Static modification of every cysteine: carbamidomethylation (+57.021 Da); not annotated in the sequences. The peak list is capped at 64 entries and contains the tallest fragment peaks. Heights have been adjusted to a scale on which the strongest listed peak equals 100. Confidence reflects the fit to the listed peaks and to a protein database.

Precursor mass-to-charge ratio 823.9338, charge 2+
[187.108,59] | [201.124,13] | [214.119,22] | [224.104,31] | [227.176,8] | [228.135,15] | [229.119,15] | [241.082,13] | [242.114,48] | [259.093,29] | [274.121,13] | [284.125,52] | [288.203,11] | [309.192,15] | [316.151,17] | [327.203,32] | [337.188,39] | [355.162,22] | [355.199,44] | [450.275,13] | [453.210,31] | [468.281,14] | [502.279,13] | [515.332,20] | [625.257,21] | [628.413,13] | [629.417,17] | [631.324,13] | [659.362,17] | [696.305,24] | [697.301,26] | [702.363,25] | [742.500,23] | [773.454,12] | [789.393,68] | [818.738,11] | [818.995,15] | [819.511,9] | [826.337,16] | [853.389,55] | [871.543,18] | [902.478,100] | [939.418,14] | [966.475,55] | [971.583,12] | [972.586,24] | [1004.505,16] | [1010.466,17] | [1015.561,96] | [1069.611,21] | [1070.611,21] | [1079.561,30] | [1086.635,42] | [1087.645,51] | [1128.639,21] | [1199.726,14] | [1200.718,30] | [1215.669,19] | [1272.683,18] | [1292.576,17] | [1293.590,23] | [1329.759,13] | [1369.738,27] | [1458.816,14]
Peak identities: 288.203 y2 +LR | 853.389 y7 | 966.475 y8 +L | 1079.561 y9 +I | 214.119 b2 +VN | 502.279 y4-CH4SO | 631.324 y5-CH4SO | 702.363 y6-CH4SO | 789.393 y7-CH4SO | 902.478 y8-CH4SO | 1015.561 y9-CH4SO | 1128.639 y10-CH4SO
Interpretation: VNPGSIILSAEMM(ox)LR, 0.45; alternatively VNPGSIILSAEM(ox)MLR, 0.45
Measured neutral mass: 1645.853 Da

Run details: Proteomics of empty E. coli prey bdelloplasts left after predation by a Bdellovibrio bacteriovorus mutant lacking the MIDAS adhesin gene bd0875. The aim was to show that predator proteins secreted during failed invasion remain in the dead prey. A single enriched sample was analysed. Experimental condition: organism: Escherichia coli prey with Bdellovibrio bacteriovorus predator; strain: B. bacteriovorus HD100 Δbd0875 on E. coli S17-1; material: empty bdelloplasts enriched by Percoll gradient; genotype: predator deletion of bd0875 (MIDAS adhesin). The protein sample was treated with trypsin for digestion. Mass spectrometer: Q Exactive. Fragmentation method: HCD.